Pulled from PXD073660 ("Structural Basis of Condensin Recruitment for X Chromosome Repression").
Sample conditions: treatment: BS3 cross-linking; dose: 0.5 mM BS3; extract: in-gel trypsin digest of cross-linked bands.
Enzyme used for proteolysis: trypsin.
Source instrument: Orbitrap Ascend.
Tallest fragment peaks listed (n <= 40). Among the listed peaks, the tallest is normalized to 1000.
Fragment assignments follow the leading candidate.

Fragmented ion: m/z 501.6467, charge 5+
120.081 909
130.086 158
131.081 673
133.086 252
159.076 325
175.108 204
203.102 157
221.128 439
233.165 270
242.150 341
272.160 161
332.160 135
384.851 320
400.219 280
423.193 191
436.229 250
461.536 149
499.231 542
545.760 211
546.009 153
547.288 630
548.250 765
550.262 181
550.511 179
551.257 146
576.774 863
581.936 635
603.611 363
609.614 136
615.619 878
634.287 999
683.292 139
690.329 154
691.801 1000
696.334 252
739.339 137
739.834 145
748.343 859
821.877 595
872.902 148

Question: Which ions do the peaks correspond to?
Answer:
436.229: y3 +FNR
551.257: y4 +D
576.774: y9++
384.851: y9+++
634.287: y10++ +N[+0.9840]
423.193: y10+++
691.801: y11++ +D
461.536: y11+++
748.343: y12++ +L
499.231: y12+++
821.877: y13++ +F
548.250: y13+++
581.936: y14+++ +T
615.619: y15+++ +T
159.076: b2 +SA
272.160: b3 +I
400.219: b4 +Q
547.288: b5 +F
690.329: b18+++
683.292: y11-NH3++
739.339: y12-H2O++
739.834: y12-NH3++
131.081: a2
175.108: internal-TT-CO
203.102: internal-TT
242.150: internal-IQ
120.081: Imm-F

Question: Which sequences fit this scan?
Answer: SAIQFLTTFLDN[+0.9840]NRHGHDFNR (0.90); SAIQFLTTFLDNN[+0.9840]RHGHDFNR (0.05)
These differ only in where the modification sits.

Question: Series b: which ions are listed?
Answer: b2, b3, b4, b5 and b18.